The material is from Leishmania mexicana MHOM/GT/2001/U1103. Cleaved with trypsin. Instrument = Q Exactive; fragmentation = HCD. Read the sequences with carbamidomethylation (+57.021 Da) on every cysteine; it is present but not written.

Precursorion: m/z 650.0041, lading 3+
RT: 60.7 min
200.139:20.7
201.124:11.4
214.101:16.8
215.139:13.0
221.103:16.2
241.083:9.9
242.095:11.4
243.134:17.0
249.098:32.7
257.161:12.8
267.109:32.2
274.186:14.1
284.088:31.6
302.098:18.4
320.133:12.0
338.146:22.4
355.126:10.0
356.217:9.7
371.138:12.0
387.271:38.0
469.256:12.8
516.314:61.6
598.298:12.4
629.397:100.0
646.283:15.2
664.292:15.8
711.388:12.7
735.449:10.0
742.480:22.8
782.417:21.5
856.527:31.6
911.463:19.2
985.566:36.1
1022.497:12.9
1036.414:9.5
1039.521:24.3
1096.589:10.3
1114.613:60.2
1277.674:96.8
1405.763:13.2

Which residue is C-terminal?
Arginine, symbol R.

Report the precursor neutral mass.
Computed: 1946.990 Da. Method: (m/z − 1.00728) × 3.

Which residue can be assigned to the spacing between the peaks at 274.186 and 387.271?
Measured gap 113.085 versus residue mass 113.084: a match to leucine or isoleucine (L/I).

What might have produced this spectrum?
AVEGDAKYEENILELVR [secure, 99%]

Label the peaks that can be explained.
- internal AK, 200.139
- internal LE-CO, 215.139
- internal LE, 243.134
- y2-NH3, 257.161
- y2, 274.186
- internal EGD-H2O, 284.088
- internal EGD, 302.098
- internal ILE, 356.217
- y3, 387.271
- y4, 516.314
- y5, 629.397
- y6, 742.480
- y7, 856.527
- y8, 985.566
- y9-H2O, 1096.589
- y9, 1114.613
- y10, 1277.674
- y11, 1405.763

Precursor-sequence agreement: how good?
Compared with the calculated m/z (650.0056), the error amounts to -2.3 ppm.

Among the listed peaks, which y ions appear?
y2, y3, y4, y5, y6, y7, y8, y9, y10 and y11.

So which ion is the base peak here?
m/z 629.397 is identified as y5, representing the last 5 residues (LELVR), charge 1+.